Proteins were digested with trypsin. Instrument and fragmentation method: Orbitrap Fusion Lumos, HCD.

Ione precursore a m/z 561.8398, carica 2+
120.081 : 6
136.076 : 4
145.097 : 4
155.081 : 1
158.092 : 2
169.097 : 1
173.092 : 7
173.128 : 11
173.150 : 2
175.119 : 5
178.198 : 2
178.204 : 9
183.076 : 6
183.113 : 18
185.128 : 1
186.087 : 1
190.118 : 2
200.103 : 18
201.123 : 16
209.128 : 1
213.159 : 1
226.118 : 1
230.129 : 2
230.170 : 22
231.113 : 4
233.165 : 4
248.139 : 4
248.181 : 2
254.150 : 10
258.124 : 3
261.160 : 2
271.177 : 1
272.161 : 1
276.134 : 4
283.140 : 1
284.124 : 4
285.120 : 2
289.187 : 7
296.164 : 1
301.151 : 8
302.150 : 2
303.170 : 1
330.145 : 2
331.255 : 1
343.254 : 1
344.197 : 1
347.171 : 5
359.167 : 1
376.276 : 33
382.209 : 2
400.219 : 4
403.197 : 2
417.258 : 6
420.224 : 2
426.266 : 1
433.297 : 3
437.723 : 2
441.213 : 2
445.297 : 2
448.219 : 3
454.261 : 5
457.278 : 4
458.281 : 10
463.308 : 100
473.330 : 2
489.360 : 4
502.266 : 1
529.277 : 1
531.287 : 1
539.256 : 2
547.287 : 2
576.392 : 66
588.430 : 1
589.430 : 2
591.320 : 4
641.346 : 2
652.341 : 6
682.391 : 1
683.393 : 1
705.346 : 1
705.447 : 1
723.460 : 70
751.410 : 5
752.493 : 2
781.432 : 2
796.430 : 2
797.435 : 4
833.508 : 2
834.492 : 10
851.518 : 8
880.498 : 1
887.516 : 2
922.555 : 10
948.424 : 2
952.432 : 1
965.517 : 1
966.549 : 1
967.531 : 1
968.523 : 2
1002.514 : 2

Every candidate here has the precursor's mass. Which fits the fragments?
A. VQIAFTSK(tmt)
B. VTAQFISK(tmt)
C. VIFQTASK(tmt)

Answer: B

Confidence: firm, 99%
Peaks accounted for: y1 376.276, y2 463.308, y3 576.392, y4 723.460, y5 851.518, y5²⁺ 426.266, y6 922.555, b2 201.123, b3 272.161, b4 400.219, b5 547.287, y2-H2O 445.297, y4-H2O 705.447, y5-H2O 833.508, y5-NH3 834.492, y5-H2O²⁺ 417.258, b2-H2O 183.113, b3-H2O 254.150, b4-H2O 382.209, b5-H2O 529.277, a2 173.128, internal TA-CO 145.097, internal TA-H2O 155.081, internal TA 173.092, internal AQ 200.103, internal FI-CO 233.165, internal QF-CO 248.139, internal FI 261.160, internal QF 276.134, internal TAQ-H2O 283.140, internal TAQ 301.151, internal AQF 347.171, internal TAQF 448.219, Imm-F 120.081, whole tag 230.170